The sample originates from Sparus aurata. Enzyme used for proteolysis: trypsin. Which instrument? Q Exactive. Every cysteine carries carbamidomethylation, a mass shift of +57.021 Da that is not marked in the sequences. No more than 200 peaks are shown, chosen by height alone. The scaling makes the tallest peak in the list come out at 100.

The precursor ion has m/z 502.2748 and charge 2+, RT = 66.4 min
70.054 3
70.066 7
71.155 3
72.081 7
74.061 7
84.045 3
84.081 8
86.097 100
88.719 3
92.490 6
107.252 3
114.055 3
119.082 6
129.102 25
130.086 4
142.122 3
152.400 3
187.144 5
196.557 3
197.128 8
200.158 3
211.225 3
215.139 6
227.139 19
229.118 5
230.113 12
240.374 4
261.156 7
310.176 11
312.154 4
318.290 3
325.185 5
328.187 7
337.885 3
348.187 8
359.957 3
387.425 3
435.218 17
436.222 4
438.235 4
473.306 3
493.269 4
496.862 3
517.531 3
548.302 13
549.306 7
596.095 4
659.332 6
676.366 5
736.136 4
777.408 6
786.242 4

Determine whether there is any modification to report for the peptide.
No, there is none to report.

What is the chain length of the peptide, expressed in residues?
Residues: 9.

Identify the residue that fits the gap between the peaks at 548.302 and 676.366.
The distance between the peaks is 128.064, which fits the residue mass of glutamine (Q), 128.059.

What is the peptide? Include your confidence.
IDVQVTNSK (0.95)

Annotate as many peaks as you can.
imm(V) (72.081); imm(T) (74.061); imm(Q-NH3) (84.045); imm(K-NH3) (84.081); imm(L/I) (86.097); y1-H2O (129.102); y1-NH3 (130.086); b2 (229.118); b3-H2O (310.176); b3 (328.187); y3 (348.187); b4-H2O (438.235); parent-H2O^2 (493.269); y5 (548.302); y5 iso1 (549.306); y6-NH3 (659.332); y6 (676.366)

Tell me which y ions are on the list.
y3, y5 and y6.